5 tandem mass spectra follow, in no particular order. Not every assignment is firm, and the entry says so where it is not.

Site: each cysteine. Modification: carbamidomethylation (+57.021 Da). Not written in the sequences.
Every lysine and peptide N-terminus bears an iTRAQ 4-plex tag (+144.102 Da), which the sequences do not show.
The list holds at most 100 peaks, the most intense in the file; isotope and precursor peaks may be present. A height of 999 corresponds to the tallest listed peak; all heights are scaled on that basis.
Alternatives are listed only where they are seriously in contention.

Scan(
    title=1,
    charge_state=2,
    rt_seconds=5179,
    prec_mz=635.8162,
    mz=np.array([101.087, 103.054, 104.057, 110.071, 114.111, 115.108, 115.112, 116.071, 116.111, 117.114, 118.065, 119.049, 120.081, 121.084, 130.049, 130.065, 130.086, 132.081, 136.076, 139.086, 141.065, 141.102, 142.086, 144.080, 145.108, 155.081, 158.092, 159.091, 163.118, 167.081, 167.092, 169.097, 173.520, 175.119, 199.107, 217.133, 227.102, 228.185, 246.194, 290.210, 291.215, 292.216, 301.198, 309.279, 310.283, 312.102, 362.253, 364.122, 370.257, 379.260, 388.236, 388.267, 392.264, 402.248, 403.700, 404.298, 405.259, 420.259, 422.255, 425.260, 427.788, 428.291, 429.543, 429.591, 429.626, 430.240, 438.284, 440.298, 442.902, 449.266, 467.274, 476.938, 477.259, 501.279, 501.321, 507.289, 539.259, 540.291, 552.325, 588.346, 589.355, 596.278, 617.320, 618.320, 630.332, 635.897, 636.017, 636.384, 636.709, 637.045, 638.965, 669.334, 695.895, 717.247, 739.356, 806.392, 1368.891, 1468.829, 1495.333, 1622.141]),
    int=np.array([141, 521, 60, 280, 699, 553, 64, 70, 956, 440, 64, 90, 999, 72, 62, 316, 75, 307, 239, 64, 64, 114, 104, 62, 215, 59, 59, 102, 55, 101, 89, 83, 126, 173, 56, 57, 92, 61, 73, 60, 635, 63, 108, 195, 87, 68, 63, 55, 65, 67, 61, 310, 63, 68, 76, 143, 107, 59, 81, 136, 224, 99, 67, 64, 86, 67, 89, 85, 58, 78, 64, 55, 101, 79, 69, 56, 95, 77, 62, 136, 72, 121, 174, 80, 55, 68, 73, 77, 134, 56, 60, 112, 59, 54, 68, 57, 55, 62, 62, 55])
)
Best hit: unassigned

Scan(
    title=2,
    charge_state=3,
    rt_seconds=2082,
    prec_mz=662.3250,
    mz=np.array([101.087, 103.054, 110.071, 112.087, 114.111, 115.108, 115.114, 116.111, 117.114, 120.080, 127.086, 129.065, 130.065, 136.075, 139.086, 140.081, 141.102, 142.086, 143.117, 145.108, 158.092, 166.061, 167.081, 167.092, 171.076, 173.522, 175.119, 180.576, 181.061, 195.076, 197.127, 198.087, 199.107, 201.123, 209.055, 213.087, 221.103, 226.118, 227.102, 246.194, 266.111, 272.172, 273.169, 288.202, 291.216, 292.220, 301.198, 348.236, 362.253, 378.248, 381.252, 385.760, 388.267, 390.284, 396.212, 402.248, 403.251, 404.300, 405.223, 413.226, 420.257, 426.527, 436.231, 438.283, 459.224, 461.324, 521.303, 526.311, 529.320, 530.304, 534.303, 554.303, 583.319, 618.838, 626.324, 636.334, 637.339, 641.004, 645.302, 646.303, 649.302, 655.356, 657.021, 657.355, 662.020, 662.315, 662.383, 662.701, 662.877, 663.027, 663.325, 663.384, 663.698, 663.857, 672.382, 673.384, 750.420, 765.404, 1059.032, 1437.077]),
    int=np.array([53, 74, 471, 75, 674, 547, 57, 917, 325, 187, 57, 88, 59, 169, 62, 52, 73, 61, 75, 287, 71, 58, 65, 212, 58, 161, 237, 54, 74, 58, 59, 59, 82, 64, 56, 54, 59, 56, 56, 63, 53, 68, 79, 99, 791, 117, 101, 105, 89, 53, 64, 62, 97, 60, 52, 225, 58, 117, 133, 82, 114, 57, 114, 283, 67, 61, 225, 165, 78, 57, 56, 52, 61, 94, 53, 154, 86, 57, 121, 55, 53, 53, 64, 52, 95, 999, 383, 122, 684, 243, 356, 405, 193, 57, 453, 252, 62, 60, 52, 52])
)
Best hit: unidentified

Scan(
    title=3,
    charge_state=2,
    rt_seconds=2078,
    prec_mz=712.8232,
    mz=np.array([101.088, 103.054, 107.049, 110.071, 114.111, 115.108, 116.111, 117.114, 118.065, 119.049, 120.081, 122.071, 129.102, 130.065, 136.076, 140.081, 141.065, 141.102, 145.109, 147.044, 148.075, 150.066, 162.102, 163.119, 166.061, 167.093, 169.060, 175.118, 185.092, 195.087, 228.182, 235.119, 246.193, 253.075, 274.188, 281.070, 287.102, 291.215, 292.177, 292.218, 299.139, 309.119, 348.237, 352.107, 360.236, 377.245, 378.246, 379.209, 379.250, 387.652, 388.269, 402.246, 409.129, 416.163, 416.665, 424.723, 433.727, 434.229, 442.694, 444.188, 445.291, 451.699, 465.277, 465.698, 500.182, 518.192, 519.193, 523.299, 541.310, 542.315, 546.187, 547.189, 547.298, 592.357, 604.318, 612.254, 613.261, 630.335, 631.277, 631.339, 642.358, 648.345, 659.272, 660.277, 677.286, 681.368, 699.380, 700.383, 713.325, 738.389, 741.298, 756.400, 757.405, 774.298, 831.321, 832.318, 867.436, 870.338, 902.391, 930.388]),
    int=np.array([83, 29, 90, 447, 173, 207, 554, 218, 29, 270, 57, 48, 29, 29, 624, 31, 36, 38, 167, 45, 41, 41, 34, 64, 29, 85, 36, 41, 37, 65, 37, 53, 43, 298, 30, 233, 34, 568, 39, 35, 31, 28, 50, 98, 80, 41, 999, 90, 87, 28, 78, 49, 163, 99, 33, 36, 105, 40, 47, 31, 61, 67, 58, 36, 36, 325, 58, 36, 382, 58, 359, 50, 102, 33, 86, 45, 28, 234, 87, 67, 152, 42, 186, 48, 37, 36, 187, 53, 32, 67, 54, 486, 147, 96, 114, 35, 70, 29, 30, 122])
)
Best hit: unassigned

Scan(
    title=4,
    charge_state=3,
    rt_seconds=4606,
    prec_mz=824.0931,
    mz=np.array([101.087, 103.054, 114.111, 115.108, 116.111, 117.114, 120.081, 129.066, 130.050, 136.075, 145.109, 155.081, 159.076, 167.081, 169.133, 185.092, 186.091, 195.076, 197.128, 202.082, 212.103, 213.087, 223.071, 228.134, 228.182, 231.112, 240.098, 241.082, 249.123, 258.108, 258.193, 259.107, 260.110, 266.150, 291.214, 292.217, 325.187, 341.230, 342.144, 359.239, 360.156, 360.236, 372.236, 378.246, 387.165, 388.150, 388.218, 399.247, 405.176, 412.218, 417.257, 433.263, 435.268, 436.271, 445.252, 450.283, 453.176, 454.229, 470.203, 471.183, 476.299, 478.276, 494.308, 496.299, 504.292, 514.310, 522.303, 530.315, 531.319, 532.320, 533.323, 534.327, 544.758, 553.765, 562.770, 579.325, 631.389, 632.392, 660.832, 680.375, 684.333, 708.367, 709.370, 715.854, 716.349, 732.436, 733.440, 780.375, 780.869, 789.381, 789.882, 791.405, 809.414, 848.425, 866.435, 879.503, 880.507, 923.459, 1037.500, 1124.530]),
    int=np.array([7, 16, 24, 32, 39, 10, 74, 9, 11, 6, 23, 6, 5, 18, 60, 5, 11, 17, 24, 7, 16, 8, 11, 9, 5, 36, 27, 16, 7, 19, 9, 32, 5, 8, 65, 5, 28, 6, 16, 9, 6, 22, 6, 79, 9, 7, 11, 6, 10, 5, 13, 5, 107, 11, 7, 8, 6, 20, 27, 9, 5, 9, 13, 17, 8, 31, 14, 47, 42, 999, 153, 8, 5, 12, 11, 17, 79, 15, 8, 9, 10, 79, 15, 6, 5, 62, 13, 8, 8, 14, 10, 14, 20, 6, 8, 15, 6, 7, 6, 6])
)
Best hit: unassigned

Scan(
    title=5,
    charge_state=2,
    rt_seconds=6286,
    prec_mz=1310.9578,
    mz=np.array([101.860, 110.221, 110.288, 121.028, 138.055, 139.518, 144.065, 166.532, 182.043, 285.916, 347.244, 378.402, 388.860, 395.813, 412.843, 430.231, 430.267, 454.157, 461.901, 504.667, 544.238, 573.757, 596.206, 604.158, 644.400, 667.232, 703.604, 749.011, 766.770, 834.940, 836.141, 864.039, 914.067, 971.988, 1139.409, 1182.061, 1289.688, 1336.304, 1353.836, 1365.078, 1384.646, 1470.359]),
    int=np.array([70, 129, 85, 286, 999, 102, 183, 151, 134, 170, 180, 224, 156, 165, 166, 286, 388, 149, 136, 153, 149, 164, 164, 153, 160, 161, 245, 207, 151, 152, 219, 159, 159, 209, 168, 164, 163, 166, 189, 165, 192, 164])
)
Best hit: no reliable match

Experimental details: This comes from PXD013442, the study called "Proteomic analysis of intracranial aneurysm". The sample under study is from Homo sapiens. The sample: material: brain vessel tissue; groups in itraq mix: control and three intracranial aneurysm subgroups (pooled). The digest was prepared with trypsin. Instrument: LTQ Orbitrap; fragmentation: HCD.